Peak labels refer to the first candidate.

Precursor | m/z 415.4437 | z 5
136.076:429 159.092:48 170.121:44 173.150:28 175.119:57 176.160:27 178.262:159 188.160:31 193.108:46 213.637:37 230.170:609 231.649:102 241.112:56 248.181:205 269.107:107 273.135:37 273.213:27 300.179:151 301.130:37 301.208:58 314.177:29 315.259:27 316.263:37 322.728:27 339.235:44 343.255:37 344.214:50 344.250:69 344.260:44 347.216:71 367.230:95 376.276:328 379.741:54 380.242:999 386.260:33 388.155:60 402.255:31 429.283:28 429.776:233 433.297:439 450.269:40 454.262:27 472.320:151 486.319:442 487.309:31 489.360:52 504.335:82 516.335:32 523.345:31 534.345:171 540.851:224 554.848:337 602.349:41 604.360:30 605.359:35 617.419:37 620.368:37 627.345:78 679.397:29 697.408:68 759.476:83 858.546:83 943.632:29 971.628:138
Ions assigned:
m/z 380.24: b3++
m/z 230.17: cleaved tag
m/z 486.32: b5++
m/z 433.30: y2
m/z 136.08: imm. Y
m/z 554.85: b6++
m/z 376.28: y1
m/z 429.78: b4++
m/z 534.35: y3
m/z 971.63: b5
m/z 269.11: internal-HM
m/z 858.55: b4
m/z 759.48: b3
m/z 697.41: y4
m/z 241.11: internal-HM-CO
m/z 620.37: b7++
m/z 273.14: internal-HY-CO
m/z 301.13: internal-HY
m/z 516.34: y3-H2O
m/z 943.63: a5
m/z 679.40: y4-H2O
m/z 322.73: b2++
Putative IDs:
#1 [+229.1629]-K[+229.1629]GDVLHMHYTGK[+229.1629] (confidence 0.99)
Modifications: a TMT 6/10/11-plex tag on the N-terminus, a TMT 6/10/11-plex tag on K1 and a TMT 6/10/11-plex tag on K12 | Elemental formula: C85[13C]12H156N21[15N]3O23S | Calculated monoisotopic mass: 2072.1810 Da | Mass error: +0.6 ppm | Matched intensity: 65% | Residues the ladder does not order: K1-G2

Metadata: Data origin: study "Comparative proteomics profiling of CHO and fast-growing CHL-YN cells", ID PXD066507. Sampled organism(s): Cricetulus griseus. Sample conditions: tmt channels: CHO-K1-IgG cells, CHL-YN-IgG cells, lung tissue (triplicates); fraction: 24. The enzyme used for digestion was trypsin. MS2 spectra: HCD, acquired on Orbitrap Fusion Lumos.